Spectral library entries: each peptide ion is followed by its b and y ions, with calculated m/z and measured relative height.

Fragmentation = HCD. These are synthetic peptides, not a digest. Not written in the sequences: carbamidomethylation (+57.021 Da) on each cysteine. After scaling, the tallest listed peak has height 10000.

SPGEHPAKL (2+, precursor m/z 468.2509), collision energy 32
132.102/1697 (y1+)
185.092/2664 (b2+)
242.114/894 (b3+)
260.197/4180 (y2+)
283.176/297 (y5++)
331.234/1093 (y3+)
371.156/845 (b4+)
376.208/1154 (y7++)
402.704/1385 (b8++)
424.735/10000 (y8++)
428.287/7339 (y4+)
508.215/3452 (b5+)
565.346/1647 (y5+)
605.268/437 (b6+)
676.305/2620 (b7+)
694.388/719 (y6+)
751.410/6489 (y7+)
804.400/793 (b8+)
848.462/1273 (y8+)

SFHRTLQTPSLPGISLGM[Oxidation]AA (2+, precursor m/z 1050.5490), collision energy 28
161.092/150 (y2+)
308.127/1395 (y3+)
365.149/1107 (y4+)
372.167/464 (b3+)
478.233/855 (y5+)
528.268/856 (b4+)
565.265/1637 (y6+)
578.299/720 (b10++)
629.315/389 (b5+)
634.841/1210 (b11++)
678.349/231 (y7+)
683.367/264 (b12++)
711.878/1520 (b13++)
735.371/215 (y8+)
742.399/1133 (b6+)
768.420/4070 (b14++)
811.936/991 (b15++)
832.423/8696 (y9+)
868.478/360 (b16++)
870.458/3125 (b7+)
896.989/1527 (b17++)
933.499/370 (y18++)
945.507/584 (y10+)
970.507/1035 (b18++)
971.506/3887 (b8+)
1006.025/547 (b19++)
1032.539/825 (y11+)
1068.558/139 (b9+)
1129.592/1473 (y12+)
1155.591/1146 (b10+)
1230.640/377 (y13+)
1268.675/10000 (b11+)
1365.727/249 (b12+)
1422.749/493 (b13+)
1535.833/2174 (b14+)
1622.865/474 (b15+)
1728.931/114 (y17+)
1735.949/535 (b16+)
1792.970/367 (b17+)

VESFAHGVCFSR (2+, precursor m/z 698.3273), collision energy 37
175.119/4724 (y1+)
229.118/3130 (b2+)
316.150/1277 (b3+)
431.703/3542 (y7++)
569.250/1808 (y4+)
584.272/1103 (y10++)
668.318/1923 (y5+)
725.340/10000 (y6+)
862.399/6362 (y7+)
933.436/3496 (y8+)
1080.504/677 (y9+)
1167.536/2426 (y10+)